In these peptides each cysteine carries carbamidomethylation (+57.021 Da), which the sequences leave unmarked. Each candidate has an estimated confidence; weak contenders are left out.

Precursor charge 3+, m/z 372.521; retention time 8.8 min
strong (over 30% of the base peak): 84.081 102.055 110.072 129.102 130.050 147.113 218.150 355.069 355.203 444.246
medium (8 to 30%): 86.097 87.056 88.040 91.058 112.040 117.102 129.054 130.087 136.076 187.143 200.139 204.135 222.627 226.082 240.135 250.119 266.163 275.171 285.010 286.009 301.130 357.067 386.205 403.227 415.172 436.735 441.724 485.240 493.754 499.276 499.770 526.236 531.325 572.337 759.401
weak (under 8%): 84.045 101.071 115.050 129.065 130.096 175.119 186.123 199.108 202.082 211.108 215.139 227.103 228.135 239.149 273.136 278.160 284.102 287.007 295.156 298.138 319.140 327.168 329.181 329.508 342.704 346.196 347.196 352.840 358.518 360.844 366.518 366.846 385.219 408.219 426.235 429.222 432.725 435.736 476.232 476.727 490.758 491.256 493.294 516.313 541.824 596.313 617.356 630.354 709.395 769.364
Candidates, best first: {"[Acetyl]-SNYHKPEAK": "99%"}
Elemental formula: C49H74N14O16
Calculated mass: 1114.5407 Da
Matched intensity: 54%
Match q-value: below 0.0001
Protein match: transketolase (100115215, A0A7M7G1J0)
Position in protein: 2-10
Neutral mass: 1114.541 Da
Peak identities: E-H2O immonium = 84.045; K-NH3 immonium = 84.081; N immonium = 87.056; a1 = 102.055; H immonium = 110.072; y1-H2O = 129.102; b1 = 130.050; y1-NH3 = 130.087; Y immonium = 136.076; y1 = 147.113; y2-H2O = 200.139; y2 = 218.150; y4²⁺ = 222.627; b2-H2O = 226.082; y5-NH3²⁺ = 278.160; PEA internal = 298.138; y3-H2O = 329.181; y8³⁺ = 329.508; y6-H2O²⁺ = 346.196; y3 = 347.196; y6²⁺ = 355.203; p-H2O³⁺ = 366.518; p-NH3³⁺ = 366.846; NYH internal = 415.172; y4-H2O = 426.235; YHK internal = 429.222; y7²⁺ = 436.735; y4 = 444.246; y8-NH3²⁺ = 485.240; y8²⁺ = 493.754; y5 = 572.337; y6 = 709.395; b6 = 769.364
Probable second peptide in the scan: VQKENIQAGK (3+, m/z 372.21): y2 = 204.135; b2 = 228.135; y3 = 275.171; y4 = 403.227; y5 = 516.313; y6 = 630.354; y7 = 759.401

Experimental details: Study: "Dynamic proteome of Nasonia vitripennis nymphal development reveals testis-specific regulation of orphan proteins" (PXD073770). The sample analysed here came from Nasonia vitripennis. enzyme=trypsin. Run on Q Exactive HF.